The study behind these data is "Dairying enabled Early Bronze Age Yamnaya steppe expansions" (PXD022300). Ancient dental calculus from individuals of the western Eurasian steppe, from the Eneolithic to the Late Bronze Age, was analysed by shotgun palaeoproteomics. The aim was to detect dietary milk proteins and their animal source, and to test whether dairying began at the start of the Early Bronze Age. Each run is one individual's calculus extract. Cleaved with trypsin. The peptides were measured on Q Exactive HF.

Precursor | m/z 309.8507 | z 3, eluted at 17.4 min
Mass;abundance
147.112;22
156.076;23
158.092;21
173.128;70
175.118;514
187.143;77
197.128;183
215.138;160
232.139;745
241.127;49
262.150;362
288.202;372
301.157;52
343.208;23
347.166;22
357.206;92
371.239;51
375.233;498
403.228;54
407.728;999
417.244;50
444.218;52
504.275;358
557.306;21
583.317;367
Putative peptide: ITRLPDGR
Posterior probability: 65%
Lower-ranked matches: LTRLPDGR (35%)
Explained peaks, assuming the first: 158.092: y(1)-17 | 175.118: y(1) | 187.143: a(2) | 197.128: b(2)-18 | 215.138: b(2) | 232.139: y(2) | 347.166: y(3) | 357.206: y(6)^2+ | 371.239: b(3) | 407.728: y(7)^2+ | 444.218: y(4) | 557.306: y(5)